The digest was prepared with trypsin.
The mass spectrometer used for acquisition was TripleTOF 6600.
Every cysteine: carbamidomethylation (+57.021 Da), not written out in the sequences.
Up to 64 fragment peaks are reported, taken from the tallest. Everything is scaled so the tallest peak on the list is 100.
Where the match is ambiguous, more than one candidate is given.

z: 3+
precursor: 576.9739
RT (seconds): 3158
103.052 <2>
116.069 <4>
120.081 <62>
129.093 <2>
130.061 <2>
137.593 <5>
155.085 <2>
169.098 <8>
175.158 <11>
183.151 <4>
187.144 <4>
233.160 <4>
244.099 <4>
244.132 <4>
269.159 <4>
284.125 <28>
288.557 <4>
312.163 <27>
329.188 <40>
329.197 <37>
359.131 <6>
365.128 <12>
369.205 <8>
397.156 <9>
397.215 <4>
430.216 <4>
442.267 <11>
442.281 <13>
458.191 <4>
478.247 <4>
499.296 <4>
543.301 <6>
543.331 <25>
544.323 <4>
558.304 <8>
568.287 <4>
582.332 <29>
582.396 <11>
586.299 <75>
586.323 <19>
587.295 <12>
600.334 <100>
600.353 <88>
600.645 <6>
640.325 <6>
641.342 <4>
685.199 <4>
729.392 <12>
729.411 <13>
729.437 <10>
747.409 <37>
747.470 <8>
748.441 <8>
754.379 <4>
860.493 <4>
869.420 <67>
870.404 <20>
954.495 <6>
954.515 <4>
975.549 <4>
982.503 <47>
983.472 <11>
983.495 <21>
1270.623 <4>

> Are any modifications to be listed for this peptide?
No modification to report.

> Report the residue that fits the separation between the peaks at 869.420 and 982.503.
Peak-to-peak difference 113.083; matches leucine or isoleucine (L/I), residue mass 113.084.

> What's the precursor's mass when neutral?
Applying (m/z − 1.00728) × 3 yields 1727.900 Da.

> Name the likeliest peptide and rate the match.
KDWGVPADLFGTLPGR (confidence 99%)

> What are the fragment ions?
imm. F at 120.081; internal PG at 155.085; internal PA at 169.098; b2+ at 244.132; internal PAD at 284.125; y3-NH3+ at 312.163; y3+ at 329.197; internal PADL at 397.215; b3+ at 430.216; y4+ at 442.281; y5+ at 543.331; a5+ at 558.304; b5-H2O+ at 568.287; y6-H2O+ at 582.332; b5+ at 586.299; b5+ 13C at 587.295; y6+ at 600.353; y13-H2O++ at 641.342; y7-H2O+ at 729.411; y7+ at 747.409; b7+ at 754.379; y8+ at 860.493; b8+ at 869.420; a9+ at 954.515; y9+ at 975.549; b9+ at 982.503; b9+ 13C at 983.495; b12-NH3+ at 1270.623

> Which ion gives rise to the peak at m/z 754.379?
What appears at m/z 754.379 is b7+, namely the first 7 residues (KDWGVPA), charge 1+.

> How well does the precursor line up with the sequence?
Calculated m/z: 576.9738; error: +0.2 ppm.

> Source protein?
Peroxiredoxin Q, chloroplastic (PRXQ, A0A438J8U7), residues 236 to 251 (other genes whose proteins hold it: 1).

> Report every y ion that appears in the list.
y3, y4, y5, y6, y7, y8 and y9.